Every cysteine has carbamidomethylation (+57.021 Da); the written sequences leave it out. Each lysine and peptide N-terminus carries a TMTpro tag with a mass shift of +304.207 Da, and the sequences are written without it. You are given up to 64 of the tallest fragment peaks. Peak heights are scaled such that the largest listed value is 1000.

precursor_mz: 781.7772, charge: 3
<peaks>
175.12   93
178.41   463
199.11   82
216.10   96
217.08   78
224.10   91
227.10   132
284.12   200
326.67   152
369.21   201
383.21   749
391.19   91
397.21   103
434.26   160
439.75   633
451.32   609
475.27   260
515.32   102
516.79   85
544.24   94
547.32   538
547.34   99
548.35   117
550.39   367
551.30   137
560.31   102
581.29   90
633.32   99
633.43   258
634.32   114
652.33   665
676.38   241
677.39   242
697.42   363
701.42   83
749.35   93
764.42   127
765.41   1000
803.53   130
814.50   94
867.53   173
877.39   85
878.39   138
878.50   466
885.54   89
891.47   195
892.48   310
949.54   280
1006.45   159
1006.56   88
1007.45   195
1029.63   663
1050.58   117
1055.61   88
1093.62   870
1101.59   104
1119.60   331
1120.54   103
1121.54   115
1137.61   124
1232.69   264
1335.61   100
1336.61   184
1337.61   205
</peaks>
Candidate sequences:
1. EM(ox)ALLATSLPEGIM(ox)VK: 99%
Modifications: oxidation on M2 and oxidation on M14
Chemical formula: C91[13C]14H181N19[15N]4O31S2
Monoisotopic mass: 2342.3086 Da
Intensity explained: 58%
Bonds covered: 13 of 15
From protein: (E3-independent) E2 ubiquitin-conjugating enzyme (UBE2O, Q9C0C9)
Location: 961-976
Protein's organism: Homo sapiens
Order not fixed by the main ion series: P10-E11, G12-I13
Assigned peaks: 451.32: y1; 550.39: y2; 697.42: y3; 867.53: y5; 1093.62: y7; 547.32: y7(2+); 434.26: b1; 581.29: b2; 652.33: b3; 765.41: b4; 878.50: b5; 949.54: b6; 1050.58: b7; 1137.61: b8; 633.43: y3-CH4SO; 803.53: y5-CH4SO; 1029.63: y7-CH4SO; 515.32: y7-CH4SO(2+); 634.32: b3-H2O; 701.42: b4-CH4SO; 814.50: b5-CH4SO; 885.54: b6-CH4SO; 1119.60: b8-H2O; 1232.69: b9-H2O; 199.11: internal-PE-CO; 227.10: internal-PE; 284.12: internal-PEG; 397.21: internal-LPEG; 544.24: internal-PEGIM(ox)

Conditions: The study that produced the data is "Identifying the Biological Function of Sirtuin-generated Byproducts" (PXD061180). Species sampled: Homo sapiens. The enzyme used for digestion was trypsin. Peptides were fragmented with HCD and the spectra were recorded on Orbitrap Fusion Lumos.